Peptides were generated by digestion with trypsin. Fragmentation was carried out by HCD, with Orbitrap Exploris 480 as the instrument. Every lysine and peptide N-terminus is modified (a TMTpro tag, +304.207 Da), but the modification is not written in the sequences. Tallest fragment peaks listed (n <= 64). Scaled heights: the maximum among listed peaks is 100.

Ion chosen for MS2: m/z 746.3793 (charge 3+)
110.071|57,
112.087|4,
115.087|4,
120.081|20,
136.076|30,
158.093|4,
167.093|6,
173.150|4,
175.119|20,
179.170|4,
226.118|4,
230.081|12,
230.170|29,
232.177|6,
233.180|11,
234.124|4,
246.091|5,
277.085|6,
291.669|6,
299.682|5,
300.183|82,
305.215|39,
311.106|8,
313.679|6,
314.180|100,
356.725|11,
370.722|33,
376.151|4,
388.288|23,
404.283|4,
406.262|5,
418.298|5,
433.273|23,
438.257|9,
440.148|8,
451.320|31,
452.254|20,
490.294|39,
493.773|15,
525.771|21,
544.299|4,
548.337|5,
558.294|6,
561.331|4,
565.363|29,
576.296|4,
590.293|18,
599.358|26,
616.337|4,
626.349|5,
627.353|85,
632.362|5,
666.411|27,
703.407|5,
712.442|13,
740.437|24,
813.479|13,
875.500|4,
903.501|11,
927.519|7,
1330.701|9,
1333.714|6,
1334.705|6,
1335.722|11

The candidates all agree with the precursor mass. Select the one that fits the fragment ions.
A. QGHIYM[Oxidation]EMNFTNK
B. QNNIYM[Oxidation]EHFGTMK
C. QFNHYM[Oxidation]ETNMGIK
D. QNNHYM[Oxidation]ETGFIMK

A. Matched b and y ions per candidate: 15 for A, 4 for B, 2 for C and 2 for D.

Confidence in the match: 0.99
Fragment matches:
110.071	Imm-H
120.081	Imm-F
136.076	Imm-Y
246.091	int MN
277.085	int M[Oxidation]E
305.215	intact tag
311.106	int YM[Oxidation]
314.180	b3++
370.722	b4++
433.273	b1
440.148	int YM[Oxidation]E
451.320	y1
452.254	b5++
490.294	b2
525.771	b6++
548.337	y2-NH3
565.363	y2
590.293	b7++
599.358	a3
627.353	b3
666.411	y3
712.442	a4
740.437	b4
813.479	y4
875.500	a5
903.501	b5
927.519	y5